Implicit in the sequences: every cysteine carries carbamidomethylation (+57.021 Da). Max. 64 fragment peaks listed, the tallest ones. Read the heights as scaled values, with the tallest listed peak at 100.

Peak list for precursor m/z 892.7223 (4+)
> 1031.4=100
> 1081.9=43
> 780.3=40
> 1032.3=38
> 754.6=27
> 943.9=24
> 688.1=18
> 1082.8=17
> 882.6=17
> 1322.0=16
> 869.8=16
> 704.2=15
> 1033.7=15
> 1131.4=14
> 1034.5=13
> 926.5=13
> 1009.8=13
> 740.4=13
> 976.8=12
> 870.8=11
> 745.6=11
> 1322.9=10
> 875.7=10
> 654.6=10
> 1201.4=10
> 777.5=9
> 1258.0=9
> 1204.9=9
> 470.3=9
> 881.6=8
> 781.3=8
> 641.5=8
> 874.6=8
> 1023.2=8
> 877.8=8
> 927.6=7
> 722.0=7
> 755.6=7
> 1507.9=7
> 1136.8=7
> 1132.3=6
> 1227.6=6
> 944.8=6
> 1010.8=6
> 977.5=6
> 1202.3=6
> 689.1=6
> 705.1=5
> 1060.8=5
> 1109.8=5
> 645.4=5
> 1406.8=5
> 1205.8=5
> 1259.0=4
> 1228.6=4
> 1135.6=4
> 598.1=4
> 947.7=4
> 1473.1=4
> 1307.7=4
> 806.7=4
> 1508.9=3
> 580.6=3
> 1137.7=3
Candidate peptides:
1. TLLPHDPTADVFVTPAEEKPIEIQWVK(carb)PEPK | 90%
PTMs: carbamylation on K27
Elemental formula: C165H255N39O49
Cleavages seen: 12 of 30
From protein: Ribosome biogenesis protein BRX1 homolog (BRIX1, Q8TDN6)
Position in protein: 296-326
Taxon: Homo sapiens
Observed mass: 3566.860 Da
Interpreted peaks:
  470.3 y4
  641.5 y5
  654.6 b12²⁺
  688.1 y17³⁺ or b19³⁺
  704.2 b13²⁺
  740.4 y6
  754.6 b14²⁺ or y19³⁺
  875.7 b8 or b24-H2O³⁺
  881.6 b24³⁺
  882.6 y14²⁺
  926.5 y7
  927.6 y7+i
  976.8 b26³⁺
  1031.4 y17²⁺ or b19²⁺
  1081.9 y18²⁺
  1131.4 y19²⁺
  1136.8 b21²⁺
  1201.4 b22²⁺
  1204.9 y20²⁺
  1258.0 b23²⁺
  1307.7 b12
  1322.0 b24²⁺
  1406.8 b13
  1507.9 b14
  1508.9 b14+i

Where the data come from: The study covers Homo sapiens and Mus musculus. Sample conditions: method: CID, ion trap MS/MS peak list (MaxQuant). enzyme=trypsin. Fragments were measured at unit resolution, so match them within 0.5 m/z.